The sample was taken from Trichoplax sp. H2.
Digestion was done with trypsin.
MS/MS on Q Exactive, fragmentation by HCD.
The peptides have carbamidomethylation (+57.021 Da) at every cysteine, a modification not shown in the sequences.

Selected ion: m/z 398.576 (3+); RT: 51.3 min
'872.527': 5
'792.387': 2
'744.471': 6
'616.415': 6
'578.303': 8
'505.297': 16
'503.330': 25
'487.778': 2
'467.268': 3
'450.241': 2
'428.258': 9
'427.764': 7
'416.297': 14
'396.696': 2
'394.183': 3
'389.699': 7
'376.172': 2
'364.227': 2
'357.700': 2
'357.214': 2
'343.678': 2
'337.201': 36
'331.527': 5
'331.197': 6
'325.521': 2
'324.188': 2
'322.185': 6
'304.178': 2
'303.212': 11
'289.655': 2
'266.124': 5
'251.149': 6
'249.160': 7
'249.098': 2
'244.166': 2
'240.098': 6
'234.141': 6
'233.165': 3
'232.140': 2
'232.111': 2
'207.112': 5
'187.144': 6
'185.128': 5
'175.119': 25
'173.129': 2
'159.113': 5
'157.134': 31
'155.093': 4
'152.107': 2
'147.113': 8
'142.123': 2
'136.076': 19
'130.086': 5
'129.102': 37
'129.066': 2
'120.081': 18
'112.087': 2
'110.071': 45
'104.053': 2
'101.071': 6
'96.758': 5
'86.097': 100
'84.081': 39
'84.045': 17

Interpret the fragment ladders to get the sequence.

The uncharged mass of the precursor at m/z 398.576 (3+) is 1192.706 Da.

y ions: C-terminus first, starting mass water plus a proton (19.018):
y1 175.119: +156.101 = R
y2 303.212: +128.093 = K
y3 416.297: +113.085 = L/I
y4 503.330: +87.033 = S
y5 616.415: +113.085 = L/I
y6 744.471: +128.056 = Q
y7 872.527: +128.056 = Q
From: last y ion; to: whole peptide (MH+); difference: 321.19 = an unread stretch

b series | from N-terminus | start H+ (1.007):
b2 185.128: +184.121 = a gap that could be A + L/I
b3 322.185: +137.057 = H
b4 450.241: +128.056 = Q
b5 578.303: +128.062 = Q

Partial sequence: <184.121>HQQLSLKR. Read L as L or I.

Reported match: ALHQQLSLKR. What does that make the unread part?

- AL: calculated 184.121, observed 184.121
Whole peptide: calculated 1192.704 Da, measured 1192.706.

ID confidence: 0.99
Assigned peaks:
86.10,imm L/I
110.07,imm H
84.08,imm K-NH3
337.20,y8^3
157.13,a2
503.33,y4
175.12,y1
84.05,imm Q-NH3
505.30,y8^2
416.30,y3
303.21,y2
428.26,y7-NH3^2
578.30,b5
427.76,y7-H2O^2
616.42,y5
101.07,imm Q
744.47,y6
251.15,int LH
322.19,b3
266.12,int HQ
185.13,b2
872.53,y7
394.18,int HQQ
304.18,b3-H2O
450.24,b4
112.09,imm R-NH3
289.66,b5^2
364.23,y6-NH3^2